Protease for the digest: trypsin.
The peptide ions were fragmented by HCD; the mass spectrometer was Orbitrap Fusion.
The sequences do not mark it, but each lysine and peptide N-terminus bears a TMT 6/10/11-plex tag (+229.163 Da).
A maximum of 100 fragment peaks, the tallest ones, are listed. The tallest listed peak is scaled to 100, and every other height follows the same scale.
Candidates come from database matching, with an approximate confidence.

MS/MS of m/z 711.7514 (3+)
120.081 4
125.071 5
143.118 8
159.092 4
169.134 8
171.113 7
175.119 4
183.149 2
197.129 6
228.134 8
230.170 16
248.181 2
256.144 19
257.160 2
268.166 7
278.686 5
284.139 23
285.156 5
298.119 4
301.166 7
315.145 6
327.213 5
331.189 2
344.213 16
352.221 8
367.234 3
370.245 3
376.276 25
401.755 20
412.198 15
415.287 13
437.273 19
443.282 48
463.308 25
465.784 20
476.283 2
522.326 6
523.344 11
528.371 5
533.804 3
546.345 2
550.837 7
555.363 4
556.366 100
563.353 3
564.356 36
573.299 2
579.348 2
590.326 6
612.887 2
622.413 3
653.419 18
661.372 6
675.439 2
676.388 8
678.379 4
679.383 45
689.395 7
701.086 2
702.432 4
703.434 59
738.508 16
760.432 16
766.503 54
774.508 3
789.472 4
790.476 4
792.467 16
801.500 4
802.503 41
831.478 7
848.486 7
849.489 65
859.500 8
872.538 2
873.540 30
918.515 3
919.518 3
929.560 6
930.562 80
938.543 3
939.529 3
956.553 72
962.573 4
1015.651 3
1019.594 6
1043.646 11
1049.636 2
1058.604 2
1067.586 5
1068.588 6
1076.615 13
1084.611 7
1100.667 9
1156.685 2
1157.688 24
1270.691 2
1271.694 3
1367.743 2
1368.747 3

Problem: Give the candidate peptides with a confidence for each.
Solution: NVLPIPWQPVAVNTLSR - secure

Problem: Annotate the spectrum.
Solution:
159.092  Imm-W
175.119  y1+
230.170  whole tag
268.166  internal PVA
285.156  internal AVN
344.213  b1+
367.234  internal PVAV
412.198  internal PWQ
415.287  a2+
443.282  b2+
476.283  y4+
528.371  a3+
533.804  y10-H2O++
556.366  b3+
573.299  y5-NH3+
590.326  y5+
653.419  b4+
689.395  y6+
738.508  a5+
760.432  y7+
766.503  b5+
859.500  y8+
938.543  y9-H2O+
939.529  y9-NH3+
956.553  y9+
1049.636  b7+
1067.586  y10-NH3+
1068.588  y10-NH3+ M+1
1084.611  y10+
1270.691  y11+
1271.694  y11+ M+1
1367.743  y12+
1368.747  y12+ M+1

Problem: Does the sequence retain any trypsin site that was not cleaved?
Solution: None were missed.

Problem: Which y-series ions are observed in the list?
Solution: y1, y4, y5, y6, y7, y8, y9, y10, y11 and y12.

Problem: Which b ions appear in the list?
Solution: b1, b2, b3, b4, b5 and b7.

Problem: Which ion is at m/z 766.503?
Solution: The peak at m/z 766.503 is b5+: the first 5 residues (NVLPI), charge 1+.